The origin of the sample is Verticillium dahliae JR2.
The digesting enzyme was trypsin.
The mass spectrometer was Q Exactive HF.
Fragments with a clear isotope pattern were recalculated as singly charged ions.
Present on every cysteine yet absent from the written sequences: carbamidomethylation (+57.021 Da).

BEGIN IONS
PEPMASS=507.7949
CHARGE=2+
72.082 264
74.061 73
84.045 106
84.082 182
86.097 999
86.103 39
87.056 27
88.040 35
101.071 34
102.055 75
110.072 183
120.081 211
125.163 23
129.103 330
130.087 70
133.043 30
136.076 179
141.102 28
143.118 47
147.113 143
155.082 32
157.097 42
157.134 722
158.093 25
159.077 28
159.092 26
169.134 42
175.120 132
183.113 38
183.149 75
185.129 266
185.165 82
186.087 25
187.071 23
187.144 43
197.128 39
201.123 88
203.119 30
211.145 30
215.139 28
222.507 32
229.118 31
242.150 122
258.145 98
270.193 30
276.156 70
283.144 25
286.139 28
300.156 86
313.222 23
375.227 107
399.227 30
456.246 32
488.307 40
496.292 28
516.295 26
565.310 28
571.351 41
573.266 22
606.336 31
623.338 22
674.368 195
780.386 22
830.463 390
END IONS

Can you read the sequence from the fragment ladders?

For the precursor at m/z 507.7949 in charge state 2+, the neutral mass is 1013.575 Da.

From the C-terminus, the y series, with water plus one proton (19.018) as its origin:
y1 147.113: +128.095 = K
y2 276.156: +129.043 = E
y3 375.227: +99.071 = V
y4 488.307: +113.080 = L/I
y ion 674.368: +186.061 = possibly W, or A + D, or E + G (order not shown)
y ion 830.463: +156.095 = possibly R, or G + V (order not shown)
Step from the final y ion to the whole peptide (MH+): 184.12 = possibly A + L/I (order not shown)

b ladder from the N-terminus, baseline proton = 1.007:
b2 185.129: +184.122 = possibly A + L/I (order not shown)
b3 242.150: +57.021 = G

Given the precursor mass, the b ion at 242.150 and the y ion at 674.368 break bonds that are 99.07 apart: V

These steps get as far as (184.122 Da)GV(186.061 Da)LVEK, leaving the gaps open. Leu and Ile weigh the same, so both are written L.

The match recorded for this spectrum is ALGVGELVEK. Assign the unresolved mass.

184.122 = AL (calculated 184.121)
186.061 = GE (calculated 186.064)
Its calculated mass is 1013.576 Da, and the precursor gives 1013.575.

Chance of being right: 99%
Ion assignments: y1 (147.11), y2 (276.16), y3 (375.23), y4 (488.31), y6 (674.37), y8 (830.46), b2 (185.13), b3 (242.15), y1-18 (129.10), y1-17 (130.09), y2-18 (258.15), a2 (157.13), int. GV (157.10), int. GE-28 (159.08), int. GE (187.07), int. VE-28 (201.12), int. VE (229.12), int. VGE (286.14), int. GEL (300.16), int. VGEL (399.23), Imm-V (72.08), Imm-E-18 (84.05), Imm-K-17 (84.08), Imm-L/I (86.10), Imm-E (102.06)